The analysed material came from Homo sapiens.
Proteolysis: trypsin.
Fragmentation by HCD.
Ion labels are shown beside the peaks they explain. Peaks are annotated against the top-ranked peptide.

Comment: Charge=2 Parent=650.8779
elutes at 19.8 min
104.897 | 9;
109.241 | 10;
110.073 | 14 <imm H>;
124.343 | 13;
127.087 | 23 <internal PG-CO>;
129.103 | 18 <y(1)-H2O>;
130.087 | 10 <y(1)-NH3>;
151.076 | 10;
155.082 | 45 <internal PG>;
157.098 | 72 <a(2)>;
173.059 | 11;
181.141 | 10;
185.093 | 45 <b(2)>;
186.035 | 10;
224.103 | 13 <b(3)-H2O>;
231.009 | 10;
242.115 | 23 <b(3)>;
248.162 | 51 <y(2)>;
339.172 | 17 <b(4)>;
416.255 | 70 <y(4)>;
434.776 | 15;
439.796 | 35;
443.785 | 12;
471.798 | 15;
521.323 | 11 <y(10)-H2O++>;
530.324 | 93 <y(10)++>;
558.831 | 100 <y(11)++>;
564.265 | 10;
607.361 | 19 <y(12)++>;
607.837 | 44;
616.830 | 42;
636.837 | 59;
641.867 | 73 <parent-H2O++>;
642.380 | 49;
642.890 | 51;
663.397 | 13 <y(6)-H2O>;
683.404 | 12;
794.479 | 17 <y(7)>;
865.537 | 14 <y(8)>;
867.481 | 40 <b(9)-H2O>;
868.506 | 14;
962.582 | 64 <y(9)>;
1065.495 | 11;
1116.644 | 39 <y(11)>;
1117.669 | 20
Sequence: SPGPPALKHPATK (0.99)
Mods: none | Error: +8.7 ppm | Taxon: Homo sapiens | Precursor neutral mass: 1299.741 Da | Order taken from the database: L7-H9, P10-A11, T12-K13